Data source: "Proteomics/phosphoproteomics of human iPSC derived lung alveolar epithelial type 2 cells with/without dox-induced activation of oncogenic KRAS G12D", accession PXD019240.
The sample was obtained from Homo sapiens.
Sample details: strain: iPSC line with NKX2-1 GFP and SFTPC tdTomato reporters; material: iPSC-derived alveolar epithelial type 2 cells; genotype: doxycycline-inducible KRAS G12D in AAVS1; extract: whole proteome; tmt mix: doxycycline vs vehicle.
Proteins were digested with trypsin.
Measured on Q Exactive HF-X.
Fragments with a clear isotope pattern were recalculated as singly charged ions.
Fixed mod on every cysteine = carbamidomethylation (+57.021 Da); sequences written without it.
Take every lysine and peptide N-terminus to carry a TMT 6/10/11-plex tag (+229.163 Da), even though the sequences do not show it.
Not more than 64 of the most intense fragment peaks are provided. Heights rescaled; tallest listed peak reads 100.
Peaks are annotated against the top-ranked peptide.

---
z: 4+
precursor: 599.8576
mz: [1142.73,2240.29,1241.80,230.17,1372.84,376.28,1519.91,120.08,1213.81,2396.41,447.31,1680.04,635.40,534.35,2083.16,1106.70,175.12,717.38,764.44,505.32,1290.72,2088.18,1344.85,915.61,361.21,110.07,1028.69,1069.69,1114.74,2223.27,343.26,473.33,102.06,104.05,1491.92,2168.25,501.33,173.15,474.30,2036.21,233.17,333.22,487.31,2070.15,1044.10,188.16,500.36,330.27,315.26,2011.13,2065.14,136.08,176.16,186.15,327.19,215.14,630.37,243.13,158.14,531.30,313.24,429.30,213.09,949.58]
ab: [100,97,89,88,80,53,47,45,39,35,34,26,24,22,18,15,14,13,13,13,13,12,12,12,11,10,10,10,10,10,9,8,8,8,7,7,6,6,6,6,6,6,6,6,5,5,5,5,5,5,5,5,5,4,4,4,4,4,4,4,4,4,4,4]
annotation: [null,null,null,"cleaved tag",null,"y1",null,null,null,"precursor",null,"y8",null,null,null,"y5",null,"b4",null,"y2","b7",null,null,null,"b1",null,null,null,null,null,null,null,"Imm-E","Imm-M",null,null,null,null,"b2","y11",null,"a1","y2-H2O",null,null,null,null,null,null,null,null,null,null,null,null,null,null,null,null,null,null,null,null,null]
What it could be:
1. MLQDTKDIMKEK, probability 99%
Mass error: +1.0 ppm
Share of listed intensity explained: 26%
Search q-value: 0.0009
Residues whose order the peaks leave open: Q3-D4, T5-D7, I8-K10